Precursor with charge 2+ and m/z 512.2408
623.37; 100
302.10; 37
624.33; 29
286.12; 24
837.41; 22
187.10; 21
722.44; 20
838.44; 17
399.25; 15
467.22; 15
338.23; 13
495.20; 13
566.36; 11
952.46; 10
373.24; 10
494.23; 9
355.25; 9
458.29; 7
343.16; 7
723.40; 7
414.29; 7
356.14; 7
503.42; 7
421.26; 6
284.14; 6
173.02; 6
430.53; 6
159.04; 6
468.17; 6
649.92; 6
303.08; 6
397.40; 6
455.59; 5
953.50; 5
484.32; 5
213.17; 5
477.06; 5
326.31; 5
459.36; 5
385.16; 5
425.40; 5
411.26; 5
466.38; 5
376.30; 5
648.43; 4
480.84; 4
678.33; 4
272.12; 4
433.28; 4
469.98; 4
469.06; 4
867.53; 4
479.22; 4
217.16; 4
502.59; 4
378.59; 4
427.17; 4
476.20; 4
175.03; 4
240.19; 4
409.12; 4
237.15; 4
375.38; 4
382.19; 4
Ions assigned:
| m/z | ion |
|---|---|
| 338.23 | y(2) +YR |
| 467.22 | y(3) +E |
| 566.36 | y(4) +V |
| 623.37 | y(5) +G |
| 722.44 | y(6) +V |
| 837.41 | y(7) +D |
| 952.46 | y(8) +D |
| 187.10 | b(2) +AD |
| 302.10 | b(3) +D |
| 458.29 | b(5) +VG |
| 284.14 | b(3)-H2O |
| 159.04 | a(2) |
| 373.24 | a(4) |
| 468.17 | y(3) M+1 |
| 624.33 | y(5) M+1 |
| 723.40 | y(6) M+1 |
| 953.50 | y(8) M+1 |
Candidate peptides:
1. ADDVGVEYR (confident)
Molecular formula: C43H66N12O17
Calculated mass: 1022.4669 Da
Explained intensity: 53%
Bond coverage: 7 of 8
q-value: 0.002
Observed mass: 1022.467 Da
Cleavage: one end was not made by the enzyme
Order not shown by the fragments: Y8-R9

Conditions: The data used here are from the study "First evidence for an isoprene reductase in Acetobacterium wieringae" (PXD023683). Digest: trypsin. Recorded with HCD fragmentation (instrument: Orbitrap Fusion Lumos). MS2 resolution: low (0.5 m/z tolerance).